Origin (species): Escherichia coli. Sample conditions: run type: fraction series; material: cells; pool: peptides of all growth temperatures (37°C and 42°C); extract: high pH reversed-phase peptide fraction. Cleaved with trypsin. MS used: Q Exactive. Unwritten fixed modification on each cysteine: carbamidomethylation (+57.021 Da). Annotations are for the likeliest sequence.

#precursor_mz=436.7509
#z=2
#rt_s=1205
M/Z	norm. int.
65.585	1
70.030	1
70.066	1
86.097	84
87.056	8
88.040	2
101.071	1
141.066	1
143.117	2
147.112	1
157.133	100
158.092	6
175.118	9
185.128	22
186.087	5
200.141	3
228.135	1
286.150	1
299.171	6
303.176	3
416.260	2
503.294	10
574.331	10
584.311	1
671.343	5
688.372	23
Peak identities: 175.118 is y1 +R; 303.176 is y2 +Q; 416.260 is y3 +L; 503.294 is y4 +S; 574.331 is y5 +A; 688.372 is y6 +N; 185.128 is b2 +AI; 299.171 is b3 +N; 158.092 is y1-NH3; 286.150 is y2-NH3; 671.343 is y6-NH3; 157.133 is a2; 186.087 is internal NA; 200.141 is internal IN-CO; 228.135 is internal IN; 86.097 is immonium L/I; 87.056 is immonium N; 101.071 is immonium Q
Top hit: AINASLQR
Estimated confidence: near certain, 99%
Modifications: none
Molecular formula: C36H65N13O12
Precursor mass error: -0.4 ppm
Intensity explained: 96%
Bonds covered: 6 of 7
From protein: Orotidine 5'-phosphate decarboxylase (pyrF, P58640)
Protein positions: 236-243
Precursor neutral mass: 871.487 Da